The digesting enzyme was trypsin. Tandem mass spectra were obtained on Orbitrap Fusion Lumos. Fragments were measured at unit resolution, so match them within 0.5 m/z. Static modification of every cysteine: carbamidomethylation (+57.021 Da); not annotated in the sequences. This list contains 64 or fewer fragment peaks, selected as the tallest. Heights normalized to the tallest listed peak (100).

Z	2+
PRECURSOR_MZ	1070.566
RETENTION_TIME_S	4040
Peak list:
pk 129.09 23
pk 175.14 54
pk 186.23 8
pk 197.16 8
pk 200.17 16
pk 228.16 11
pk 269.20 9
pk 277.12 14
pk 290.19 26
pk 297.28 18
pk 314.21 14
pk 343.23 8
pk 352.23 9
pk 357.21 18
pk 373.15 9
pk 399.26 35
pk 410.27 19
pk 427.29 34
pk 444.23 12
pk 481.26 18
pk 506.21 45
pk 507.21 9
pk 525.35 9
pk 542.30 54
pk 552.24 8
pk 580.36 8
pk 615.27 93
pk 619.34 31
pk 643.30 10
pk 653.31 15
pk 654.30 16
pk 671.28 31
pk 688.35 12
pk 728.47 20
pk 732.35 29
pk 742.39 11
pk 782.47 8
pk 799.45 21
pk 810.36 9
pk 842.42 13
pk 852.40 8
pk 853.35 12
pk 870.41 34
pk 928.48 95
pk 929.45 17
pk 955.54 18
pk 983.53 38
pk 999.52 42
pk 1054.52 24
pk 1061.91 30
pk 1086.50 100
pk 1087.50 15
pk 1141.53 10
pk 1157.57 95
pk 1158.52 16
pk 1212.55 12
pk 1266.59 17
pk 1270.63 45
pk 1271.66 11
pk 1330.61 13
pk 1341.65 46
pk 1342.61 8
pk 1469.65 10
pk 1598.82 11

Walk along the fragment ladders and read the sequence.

A precursor at m/z 1070.566 with charge 2+ means a neutral mass of 2139.117 Da.

y ions read from the C-terminal end; the starting point is water plus a proton (19.018):
y1 175.14: +156.12 = R
y2 290.19: +115.05 = D
y4 506.21: +216.02 = possibly D + T, or E + S
y5 619.34: +113.13 = L/I
y6 732.35: +113.01 = L/I
y8 928.48: +196.13 = possibly P + V
y9 999.52: +71.04 = A
y10 1086.50: +86.98 = S
y11 1157.57: +71.07 = A
y12 1270.63: +113.06 = L/I
y13 1341.65: +71.02 = A
y14 1469.65: +128.00 = K/Q
y15 1598.82: +129.17 = E
Difference between MH+ and the last y ion: 541.30 = a gap, left open

b fragments, read from the N-terminus, starting with one proton (1.007):
b2 200.17: +199.16 = possibly A + K/Q
b3 314.21: +114.04 = N
b4 427.29: +113.08 = L/I
b5 542.30: +115.01 = D
b6 671.28: +128.98 = E
b7 799.45: +128.17 = K/Q
b8 870.41: +70.96 = A
b9 983.53: +113.12 = L/I
b10 1054.52: +70.99 = A
b11 1141.53: +87.01 = S
b12 1212.55: +71.02 = A

Combined: [gap 199.16]NLDE(K/Q)ALASA[gap 196.13]LL[gap 216.02]DR. These steps give only the mass of each gap. L = Leu or Ile.

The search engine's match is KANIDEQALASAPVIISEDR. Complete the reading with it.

KA weighs 199.132, for the gap of 199.16.
PV weighs 196.121, for the gap of 196.13.
SE weighs 216.075, for the gap of 216.02.
The whole peptide comes to 2139.117 Da, against 2139.117 measured.

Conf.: confident, 99%
Explained peaks:
- y1, 175.14
- b2, 200.17
- y2, 290.19
- b3-NH3, 297.28
- b3, 314.21
- a4, 399.26
- b4-NH3, 410.27
- b4, 427.29
- y4, 506.21
- y4 isotope, 507.21
- b5-NH3, 525.35
- b5, 542.30
- y5, 619.34
- a6, 643.30
- b6-H2O, 653.31
- b6-NH3, 654.30
- b6, 671.28
- y6, 732.35
- b7-NH3, 782.47
- b7, 799.45
- a8, 842.42
- b8-H2O, 852.40
- b8-NH3, 853.35
- b8, 870.41
- y8, 928.48
- y8 isotope, 929.45
- a9, 955.54
- b9, 983.53
- y9, 999.52
- b10, 1054.52
- y10, 1086.50
- y10 isotope, 1087.50
- b11, 1141.53
- y11, 1157.57
- y11 isotope, 1158.52
- b12, 1212.55
- y12, 1270.63
- y12 isotope, 1271.66
- y13, 1341.65
- y13 isotope, 1342.61
- y14, 1469.65
- y15, 1598.82